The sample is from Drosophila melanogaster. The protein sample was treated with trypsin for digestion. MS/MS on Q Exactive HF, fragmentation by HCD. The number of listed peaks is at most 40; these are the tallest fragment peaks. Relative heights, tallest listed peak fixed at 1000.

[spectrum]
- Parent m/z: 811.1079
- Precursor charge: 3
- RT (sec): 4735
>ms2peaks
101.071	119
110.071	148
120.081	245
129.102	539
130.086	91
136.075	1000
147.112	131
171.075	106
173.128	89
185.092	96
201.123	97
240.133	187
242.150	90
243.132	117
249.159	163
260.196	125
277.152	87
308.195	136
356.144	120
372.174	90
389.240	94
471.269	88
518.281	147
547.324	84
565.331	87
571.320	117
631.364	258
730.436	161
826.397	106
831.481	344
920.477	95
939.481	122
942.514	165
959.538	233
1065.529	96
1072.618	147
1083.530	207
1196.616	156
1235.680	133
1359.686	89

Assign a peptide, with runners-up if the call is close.
1. EKPPLPEEYIYLQTVLEELK 99%

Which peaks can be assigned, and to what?
y1	147.112
y2	260.196
y3	389.240
y4	518.281
y5	631.364
y6	730.436
y7	831.481
y8	959.538
y9	1072.618
y10	1235.680
b5	565.331
b8	920.477
b9	1083.530
b10	1196.616
b11	1359.686
y1-H2O	129.102
y1-NH3	130.086
y8-NH3	942.514
y8-H2O^2	471.269
b2-H2O	240.133
b5-H2O	547.324
b9-H2O	1065.529
int. TV-CO	173.128
int. TV	201.123
int. LQ	242.150
int. LE	243.132
int. YI-CO	249.159
int. YI	277.152
int. PPL	308.195
int. PEE	356.144
int. LEE	372.174
imm(Q)	101.071
imm(Y)	136.075